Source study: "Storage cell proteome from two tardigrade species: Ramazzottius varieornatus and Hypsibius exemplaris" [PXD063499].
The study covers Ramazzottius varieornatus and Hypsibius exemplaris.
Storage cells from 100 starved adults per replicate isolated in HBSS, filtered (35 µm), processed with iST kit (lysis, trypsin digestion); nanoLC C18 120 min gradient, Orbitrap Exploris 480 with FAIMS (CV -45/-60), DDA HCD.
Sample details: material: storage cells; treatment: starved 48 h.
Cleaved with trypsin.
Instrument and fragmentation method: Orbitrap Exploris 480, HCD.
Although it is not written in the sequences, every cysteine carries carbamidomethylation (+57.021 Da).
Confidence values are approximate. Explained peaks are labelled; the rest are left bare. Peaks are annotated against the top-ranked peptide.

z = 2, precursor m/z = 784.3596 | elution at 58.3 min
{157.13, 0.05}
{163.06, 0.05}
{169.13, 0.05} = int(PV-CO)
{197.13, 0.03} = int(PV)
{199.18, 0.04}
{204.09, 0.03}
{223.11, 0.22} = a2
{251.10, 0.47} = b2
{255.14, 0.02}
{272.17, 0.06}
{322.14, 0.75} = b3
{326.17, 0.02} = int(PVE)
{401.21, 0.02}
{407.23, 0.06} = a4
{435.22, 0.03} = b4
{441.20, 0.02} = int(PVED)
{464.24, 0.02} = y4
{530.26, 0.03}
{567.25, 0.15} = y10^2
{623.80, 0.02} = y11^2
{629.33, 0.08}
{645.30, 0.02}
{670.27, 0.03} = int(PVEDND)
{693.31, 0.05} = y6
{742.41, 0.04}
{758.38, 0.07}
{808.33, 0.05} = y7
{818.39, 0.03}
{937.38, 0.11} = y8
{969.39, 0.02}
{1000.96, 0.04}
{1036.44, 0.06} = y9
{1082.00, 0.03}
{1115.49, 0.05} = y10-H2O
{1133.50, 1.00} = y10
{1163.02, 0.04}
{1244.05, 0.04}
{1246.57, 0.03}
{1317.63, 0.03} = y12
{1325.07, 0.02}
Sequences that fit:
1. SYAIPVEDNDDTTK (0.99)
Formula: C66H102N16O28
Calculated monoisotopic mass: 1566.7049 Da
Mass error: -0.2 ppm
Precursor neutral mass: 1566.705 Da